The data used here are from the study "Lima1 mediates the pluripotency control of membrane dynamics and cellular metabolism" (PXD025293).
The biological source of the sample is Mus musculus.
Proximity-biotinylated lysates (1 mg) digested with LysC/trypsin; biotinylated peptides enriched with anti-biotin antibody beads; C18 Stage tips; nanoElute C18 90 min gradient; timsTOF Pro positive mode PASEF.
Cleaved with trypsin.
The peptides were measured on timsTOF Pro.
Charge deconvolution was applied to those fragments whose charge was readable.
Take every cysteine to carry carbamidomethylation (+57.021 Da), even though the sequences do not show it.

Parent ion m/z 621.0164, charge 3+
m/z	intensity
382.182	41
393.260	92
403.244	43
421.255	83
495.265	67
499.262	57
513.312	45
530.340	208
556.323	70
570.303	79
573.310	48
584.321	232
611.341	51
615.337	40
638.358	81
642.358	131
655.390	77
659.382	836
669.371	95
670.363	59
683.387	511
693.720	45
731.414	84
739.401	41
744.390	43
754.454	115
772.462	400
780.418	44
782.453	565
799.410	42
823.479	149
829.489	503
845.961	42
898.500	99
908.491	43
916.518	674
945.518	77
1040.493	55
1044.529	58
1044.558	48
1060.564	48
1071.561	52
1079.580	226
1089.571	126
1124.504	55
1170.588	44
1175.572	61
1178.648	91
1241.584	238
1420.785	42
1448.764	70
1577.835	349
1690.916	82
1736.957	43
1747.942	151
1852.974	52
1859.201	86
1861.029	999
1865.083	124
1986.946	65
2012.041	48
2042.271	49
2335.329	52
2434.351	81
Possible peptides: {"LGLHYVVYSGLENIRK": "almost certain, 99%"}
Mods: none | Theoretical neutral mass: 1860.0258 Da | Error: +0.9 ppm | Protein: NmrA-like family domain-containing protein 1 (Nmral1, Q8K2T1) | Organism: Mus musculus | Neutral mass: 1860.027 Da
Annotation: a4 393.26; b4-H2O 403.24; b4 421.26; int HYVV 499.26; y4-NH3 513.31; y4 530.34; a5 556.32; b5 584.32; p-NH3 3+ 615.34; y5-NH3 642.36; a6 655.39; y5 659.38; b6 683.39; y6-H2O 754.45; y6 772.46; y13-H2O 2+ 780.42; b7 782.45; y7 829.49; y14 2+ 845.96; y8-H2O 898.50; y8 916.52; b8 945.52; b10-H2O 1071.56; y9 1079.58; b10 1089.57; y10 1178.65; y13 1577.84; y14 1690.92; y15 1747.94; p 1861.03